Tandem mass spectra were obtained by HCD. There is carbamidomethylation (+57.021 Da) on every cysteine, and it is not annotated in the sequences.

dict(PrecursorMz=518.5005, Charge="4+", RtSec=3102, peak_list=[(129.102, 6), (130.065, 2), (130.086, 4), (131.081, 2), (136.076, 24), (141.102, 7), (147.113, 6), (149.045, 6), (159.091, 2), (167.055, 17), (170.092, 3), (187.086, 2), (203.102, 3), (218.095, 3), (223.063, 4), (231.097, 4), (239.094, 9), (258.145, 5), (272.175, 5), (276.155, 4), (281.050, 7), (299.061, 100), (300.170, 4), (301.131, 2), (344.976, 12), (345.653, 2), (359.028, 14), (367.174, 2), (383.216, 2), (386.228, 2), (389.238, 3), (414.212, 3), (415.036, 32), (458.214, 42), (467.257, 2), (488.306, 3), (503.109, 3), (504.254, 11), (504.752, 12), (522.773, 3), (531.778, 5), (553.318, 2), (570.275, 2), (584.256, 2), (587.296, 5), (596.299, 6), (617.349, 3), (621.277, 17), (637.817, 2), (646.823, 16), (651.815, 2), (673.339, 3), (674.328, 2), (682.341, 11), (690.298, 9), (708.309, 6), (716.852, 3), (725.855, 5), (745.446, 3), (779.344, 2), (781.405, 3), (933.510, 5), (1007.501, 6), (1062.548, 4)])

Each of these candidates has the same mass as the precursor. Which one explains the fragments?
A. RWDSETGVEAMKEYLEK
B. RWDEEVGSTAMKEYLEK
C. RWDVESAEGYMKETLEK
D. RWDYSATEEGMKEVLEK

(D)

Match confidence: confident
Matched peaks: 129.102 y1-18, 130.086 y1-17, 136.076 Imm-Y, 147.113 y1, 159.091 Imm-W, 203.102 int TE-28, 231.097 int TE, 258.145 y2-18, 276.155 y2, 300.170 y5-18(2+), 345.653 b5-18(2+), 389.238 y3, 458.214 b3, 467.257 y8(2+), 488.306 y4, 522.773 y9-18(2+), 531.778 y9(2+), 587.296 y10-18(2+), 596.299 y10(2+), 617.349 y5, 621.277 b4, 637.817 y11-18(2+), 646.823 y11(2+), 673.339 y12-18(2+), 682.341 y12(2+), 690.298 b5-18, 708.309 b5, 716.852 y13-18(2+), 725.855 y13(2+), 745.446 y6, 779.344 b6, 933.510 y8, 1062.548 y9